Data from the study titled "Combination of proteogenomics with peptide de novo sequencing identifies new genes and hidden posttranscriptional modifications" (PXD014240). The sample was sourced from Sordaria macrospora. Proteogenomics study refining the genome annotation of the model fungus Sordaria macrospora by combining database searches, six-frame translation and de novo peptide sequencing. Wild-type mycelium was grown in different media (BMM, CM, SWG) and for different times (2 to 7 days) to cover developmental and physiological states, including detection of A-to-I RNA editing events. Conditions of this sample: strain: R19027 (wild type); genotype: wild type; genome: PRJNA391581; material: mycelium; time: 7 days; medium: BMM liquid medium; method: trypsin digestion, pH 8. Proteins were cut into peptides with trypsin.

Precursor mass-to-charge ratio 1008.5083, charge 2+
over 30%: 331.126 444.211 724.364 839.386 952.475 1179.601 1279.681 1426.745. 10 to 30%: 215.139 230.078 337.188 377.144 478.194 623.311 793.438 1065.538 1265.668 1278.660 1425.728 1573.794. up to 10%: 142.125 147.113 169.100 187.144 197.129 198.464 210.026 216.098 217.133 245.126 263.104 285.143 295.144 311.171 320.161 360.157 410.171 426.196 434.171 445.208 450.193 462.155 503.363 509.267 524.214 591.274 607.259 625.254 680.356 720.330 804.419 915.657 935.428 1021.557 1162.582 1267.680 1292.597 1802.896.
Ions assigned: 147.113: y_1 +K, 337.188: y_2 +W[Trp->Kynurenin], 509.267: y_4 +TA, 623.311: y_5 +N, 724.364: y_6 +T, 839.386: y_7 +D, 952.475: y_8 +L, 1065.538: y_9 +L, 1179.601: y_10 +N, 1278.660: y_11 +V, 1425.728: y_12 +F, 215.139: b_2 +LT, 444.211: b_4 +ND, 591.274: b_5 +F, 320.161: y_2-NH3, 935.428: y_8-NH3, 1162.582: y_10-NH3, 197.129: b_2-H2O, 311.171: b_3-H2O, 426.196: b_4-H2O, 720.330: b_6-H2O, 187.144: a_2, 216.098: TN internal, 230.078: ND internal, 263.104: DF internal, 295.144: FF internal, 331.126: TND internal, 377.144: NDF internal, 410.171: DFF internal, 478.194: TNDF internal, 524.214: NDFF internal
Peptide: LTNDFFVNLLDTNTAW[Trp->Kynurenin]K (prob. 90%)
PTMs: oxidation to kynurenine on W16
Theoretical neutral mass: 2015.0000 Da
Share of listed intensity explained: 67%
Bond coverage: 13 of 16
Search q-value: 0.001
Residues whose order the peaks leave open: L1-T2, N3-D4, T14-A15